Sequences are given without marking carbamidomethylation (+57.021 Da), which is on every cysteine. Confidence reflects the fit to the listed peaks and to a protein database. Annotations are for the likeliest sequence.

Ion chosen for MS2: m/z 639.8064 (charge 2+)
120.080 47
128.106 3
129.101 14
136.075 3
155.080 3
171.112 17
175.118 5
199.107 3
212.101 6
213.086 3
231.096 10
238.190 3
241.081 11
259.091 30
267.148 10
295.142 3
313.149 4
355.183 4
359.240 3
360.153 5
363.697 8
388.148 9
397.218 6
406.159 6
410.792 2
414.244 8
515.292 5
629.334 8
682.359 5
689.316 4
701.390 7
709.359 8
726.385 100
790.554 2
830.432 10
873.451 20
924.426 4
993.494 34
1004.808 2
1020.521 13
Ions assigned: 414.244 y3 | 515.292 y4 | 629.334 y5 | 726.385 y6 | 363.697 y6^2+ | 873.451 y7 | 1020.521 y8 | 259.091 b2 | 406.159 b3 | 397.218 y3-NH3 | 709.359 y6-NH3 | 355.183 y6-NH3^2+ | 241.081 b2-H2O | 388.148 b3-H2O | 231.096 a2 | 171.112 int TP-CO | 199.107 int TP | 212.101 int PN | 267.148 int FF-CO | 295.142 int FF | 313.149 int PNT | 120.080 F immonium
Peptide: EEFFPNTPNR(me2)
Assignment confidence: 40%

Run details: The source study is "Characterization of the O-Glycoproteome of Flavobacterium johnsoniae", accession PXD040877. The sample was taken from Flavobacterium johnsoniae UW101. Sample conditions: strain: UW101; material: soluble fraction; extract: SDS-PAGE gel bands, trypsin digest. Proteolysis was carried out with trypsin. MS/MS acquired on Orbitrap Fusion Lumos.